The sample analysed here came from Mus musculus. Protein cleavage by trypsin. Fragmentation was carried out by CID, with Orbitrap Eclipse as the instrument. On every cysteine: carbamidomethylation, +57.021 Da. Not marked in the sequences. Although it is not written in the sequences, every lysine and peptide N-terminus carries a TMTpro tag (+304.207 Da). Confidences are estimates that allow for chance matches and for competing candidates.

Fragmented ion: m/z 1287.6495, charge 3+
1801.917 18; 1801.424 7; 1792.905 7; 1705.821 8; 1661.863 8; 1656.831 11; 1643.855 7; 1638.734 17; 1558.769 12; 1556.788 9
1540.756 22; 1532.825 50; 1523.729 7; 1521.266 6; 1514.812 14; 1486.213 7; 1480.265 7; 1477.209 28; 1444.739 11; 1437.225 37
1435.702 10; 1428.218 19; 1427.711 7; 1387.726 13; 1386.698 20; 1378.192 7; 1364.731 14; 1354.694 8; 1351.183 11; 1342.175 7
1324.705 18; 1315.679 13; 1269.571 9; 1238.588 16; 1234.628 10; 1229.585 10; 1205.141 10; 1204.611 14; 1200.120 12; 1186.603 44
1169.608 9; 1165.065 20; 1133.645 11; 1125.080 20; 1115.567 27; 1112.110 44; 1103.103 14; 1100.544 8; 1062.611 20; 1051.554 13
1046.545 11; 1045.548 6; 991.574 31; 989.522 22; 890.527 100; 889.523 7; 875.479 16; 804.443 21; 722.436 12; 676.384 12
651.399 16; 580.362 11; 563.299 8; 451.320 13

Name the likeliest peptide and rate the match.
EELQANGS(ph)APAADKEEPASGSAATPAAAEK 99%

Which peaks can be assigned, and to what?
ion	m/z
y1+	451.32
b2+	563.30
y2+	580.36
y3+	651.40
b3+	676.38
y4+	722.44
b4+	804.44
b5+	875.48
y6+	890.53
b6+	989.52
y7+	991.57
b7+	1046.55
b15-H3PO4++	1051.55
y8+	1062.61
b15++	1100.54
y17-H2O++	1103.10
y17++	1112.11
b8-H3PO4+	1115.57
y9+	1133.65
b16++	1165.07
b9-H3PO4+	1186.60
b18-H3PO4++	1200.12
y19++	1205.14
y22++	1324.71
b22-H3PO4++	1351.18
b11-H3PO4+	1354.69
y12+	1364.73
b23-H3PO4++	1386.70
y24-H3PO4++	1387.73
y24-H2O++	1427.71
y24-H2O++ isotope	1428.22
b24-H3PO4++	1437.23
y25-H3PO4++	1444.74
b24-H2O++	1477.21
y26-H3PO4++	1480.27
b24++	1486.21
y14-H2O+	1514.81
b26-H3PO4++	1521.27
y14+	1532.83
b13-H3PO4+	1540.76
b27-H3PO4++	1556.79
b13+	1638.73
y15-H2O+	1643.86
b29-H3PO4++	1656.83
y15+	1661.86
b29++	1705.82

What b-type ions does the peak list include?
b2, b3, b4, b5, b6, b7, b13, b15, b16, b24 and b29.

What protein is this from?
Myristoylated alanine-rich C-kinase substrate (Marcks, P26645), residues 56 to 85.

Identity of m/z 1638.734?
The m/z 1638.734 peak is b13+, meaning the first 13 residues (EELQANGSAPAAD), charge 1+.

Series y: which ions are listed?
y1, y2, y3, y4, y6, y7, y8, y9, y12, y14, y15, y17, y19 and y22.